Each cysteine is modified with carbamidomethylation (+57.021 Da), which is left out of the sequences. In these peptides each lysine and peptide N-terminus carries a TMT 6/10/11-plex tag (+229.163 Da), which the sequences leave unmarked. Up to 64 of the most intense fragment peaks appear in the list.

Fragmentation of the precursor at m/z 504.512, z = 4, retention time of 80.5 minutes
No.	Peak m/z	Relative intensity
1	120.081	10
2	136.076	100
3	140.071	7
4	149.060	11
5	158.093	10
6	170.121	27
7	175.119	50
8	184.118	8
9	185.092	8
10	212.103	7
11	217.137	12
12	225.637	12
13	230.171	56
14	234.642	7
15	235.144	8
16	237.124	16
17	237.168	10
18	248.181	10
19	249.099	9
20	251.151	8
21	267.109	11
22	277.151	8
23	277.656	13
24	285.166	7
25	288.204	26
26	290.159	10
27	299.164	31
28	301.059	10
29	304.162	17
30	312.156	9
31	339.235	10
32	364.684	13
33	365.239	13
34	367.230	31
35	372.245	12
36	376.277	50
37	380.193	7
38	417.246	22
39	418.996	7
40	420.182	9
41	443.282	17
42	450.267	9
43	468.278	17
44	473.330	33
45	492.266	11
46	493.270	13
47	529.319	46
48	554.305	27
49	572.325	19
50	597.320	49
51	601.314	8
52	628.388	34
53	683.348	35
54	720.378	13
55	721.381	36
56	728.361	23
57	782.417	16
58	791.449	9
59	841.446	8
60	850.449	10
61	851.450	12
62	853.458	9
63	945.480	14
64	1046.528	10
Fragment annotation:
136.076	imm. Y
158.093	y1-NH3
175.119	y1
184.118	b1²⁺
225.637	b2-H2O²⁺
230.171	intact tag
234.642	b2²⁺
249.099	internal EH-H2O
251.151	internal HI
267.109	internal EH
277.656	y4²⁺
290.159	b3-H2O²⁺
299.164	b3²⁺
304.162	y2
339.235	a1
364.684	b4²⁺
367.230	b1
380.193	internal EHI
417.246	y3
450.267	b2-H2O
468.278	b2
554.305	y4
597.320	b3
683.348	y5
728.361	b4
782.417	y6
841.446	b5
945.480	y7
1046.528	y8
Matches:
#1 HTEMIQTYVEHIER	0.99
Modified residues: only the fixed ones
Elemental formula: C85[13C]4H140N23[15N]O27S
Monoisotopic mass: 2014.0145 Da
Protein: C-Jun-amino-terminal kinase-interacting protein 3 (Mapk8ip3, Q9ESN9)
Residues: 168-181
Observed mass: 2014.019 Da
Residues whose order the peaks leave open: none

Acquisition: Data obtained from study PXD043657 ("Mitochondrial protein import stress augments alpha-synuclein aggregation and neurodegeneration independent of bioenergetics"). Species: Mus musculus. Sample details: material: spinal cord, Triton X-100 insoluble fraction; extract: 0.5% Triton X-100 insoluble fraction. Protease used: trypsin. What were the spectra measured on? Orbitrap Fusion Lumos.